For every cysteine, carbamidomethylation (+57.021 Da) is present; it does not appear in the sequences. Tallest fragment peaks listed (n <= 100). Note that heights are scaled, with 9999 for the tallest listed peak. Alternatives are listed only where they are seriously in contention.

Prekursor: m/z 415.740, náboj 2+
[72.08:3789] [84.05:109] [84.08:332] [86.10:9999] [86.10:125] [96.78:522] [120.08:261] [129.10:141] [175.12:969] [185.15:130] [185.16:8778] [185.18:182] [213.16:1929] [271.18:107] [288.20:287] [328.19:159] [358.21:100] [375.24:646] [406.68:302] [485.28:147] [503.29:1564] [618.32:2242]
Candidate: LVDQSLR, probability 0.99
Formula: C35H63N11O12
Backbone bonds with an ion: 5 of 6
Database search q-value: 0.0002
Protein: Glutamate synthase [NADPH] large chain (gltB, P09831)
Location: 638-644
Order not shown by the fragments: L1-V2
Ions assigned: [(72.08, "immonium V"), (84.05, "immonium Q-NH3"), (86.10, "immonium L/I"), (175.12, "y1"), (185.16, "a2"), (213.16, "b2"), (271.18, "y2-NH3"), (288.20, "y2"), (328.19, "b3"), (358.21, "y3-NH3"), (375.24, "y3"), (485.28, "y4-H2O"), (503.29, "y4"), (618.32, "y5")]

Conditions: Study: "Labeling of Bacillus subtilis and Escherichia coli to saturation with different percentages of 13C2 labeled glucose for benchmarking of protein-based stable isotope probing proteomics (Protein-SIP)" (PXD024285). Species listed for the study: Escherichia coli and Bacillus subtilis subsp. subtilis 6051-HGW. Protease: trypsin. Mass spectrometer: Q Exactive Plus. Fragmentation method: HCD.